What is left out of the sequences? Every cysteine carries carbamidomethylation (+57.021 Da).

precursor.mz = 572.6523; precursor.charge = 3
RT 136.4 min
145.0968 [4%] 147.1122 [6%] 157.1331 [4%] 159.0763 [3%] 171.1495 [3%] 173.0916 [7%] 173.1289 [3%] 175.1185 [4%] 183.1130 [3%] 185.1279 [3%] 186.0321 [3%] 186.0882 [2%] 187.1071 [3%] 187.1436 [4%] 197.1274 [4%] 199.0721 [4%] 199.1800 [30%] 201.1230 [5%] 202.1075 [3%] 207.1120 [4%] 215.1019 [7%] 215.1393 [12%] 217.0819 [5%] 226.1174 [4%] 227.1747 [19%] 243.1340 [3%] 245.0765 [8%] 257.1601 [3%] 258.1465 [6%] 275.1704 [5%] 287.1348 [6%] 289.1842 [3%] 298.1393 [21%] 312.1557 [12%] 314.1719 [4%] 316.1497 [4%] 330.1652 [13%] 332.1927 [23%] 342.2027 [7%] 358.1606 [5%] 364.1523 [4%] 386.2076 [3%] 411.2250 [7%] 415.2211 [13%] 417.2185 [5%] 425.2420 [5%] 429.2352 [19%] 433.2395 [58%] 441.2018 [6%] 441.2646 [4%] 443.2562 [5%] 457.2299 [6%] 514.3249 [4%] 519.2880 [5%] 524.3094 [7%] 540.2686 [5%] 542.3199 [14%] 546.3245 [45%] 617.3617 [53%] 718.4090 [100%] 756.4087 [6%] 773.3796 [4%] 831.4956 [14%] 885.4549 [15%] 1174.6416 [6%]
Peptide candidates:
#1 ILN[+0.9840]TVVDEITAITGQK - 0.99
Modifications: deamidation on N3
Chemical formula: C75H130N18O27
Calculated monoisotopic mass: 1714.9353 Da
Precursor error: -0.1 ppm
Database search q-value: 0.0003
Measured neutral mass: 1714.935 Da
Peaks accounted for:
147.1122 y1 +K
275.1704 y2 +Q
332.1927 y3 +G
433.2395 y4 +T
546.3245 y5 +I
617.3617 y6 +A
718.4090 y7 +T
831.4956 y8 +I
1174.6416 y11 +VDE
227.1747 b2 +IL
342.2027 b3 +N[+0.9840]
443.2562 b4 +T
542.3199 b5 +V
756.4087 b7 +VD
885.4549 b8 +E
257.1601 y2-H2O
258.1465 y2-NH3
425.2420 b4-H2O
524.3094 b5-H2O
199.1800 a2
514.3249 a5
145.0968 internal-TA-CO
157.1331 internal-AI-CO
159.0763 internal-TG
173.0916 internal-TA
173.1289 internal-TV-CO
183.1130 internal-TV-H2O
185.1279 internal-AI
186.0882 internal-GQ
187.1071 internal-VD-CO
187.1436 internal-IT-CO
197.1274 internal-IT-H2O
199.0721 internal-N[+0.9840]T-H2O
201.1230 internal-TV
215.1019 internal-VD
215.1393 internal-IT
217.0819 internal-N[+0.9840]T
243.1340 internal-EI
245.0765 internal-DE
287.1348 internal-TGQ
298.1393 internal-N[+0.9840]TV-H2O
312.1557 internal-LN[+0.9840]T-H2O
314.1719 internal-VVD
316.1497 internal-N[+0.9840]TV
330.1652 internal-LN[+0.9840]T
358.1606 internal-DEI
415.2211 internal-N[+0.9840]TVV
429.2352 internal-LN[+0.9840]TV
457.2299 internal-VDEI

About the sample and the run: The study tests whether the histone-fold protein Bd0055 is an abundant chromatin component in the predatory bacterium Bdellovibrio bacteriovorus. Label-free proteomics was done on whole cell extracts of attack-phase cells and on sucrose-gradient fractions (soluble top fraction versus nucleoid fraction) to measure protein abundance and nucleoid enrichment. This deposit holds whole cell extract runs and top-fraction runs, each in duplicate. Sample details: organism: Bdellovibrio bacteriovorus; material: cells; extract: whole cell extract; method: Q Exactive, HCD, 120 min gradient. Enzyme: trypsin. Peptide fragmentation: HCD.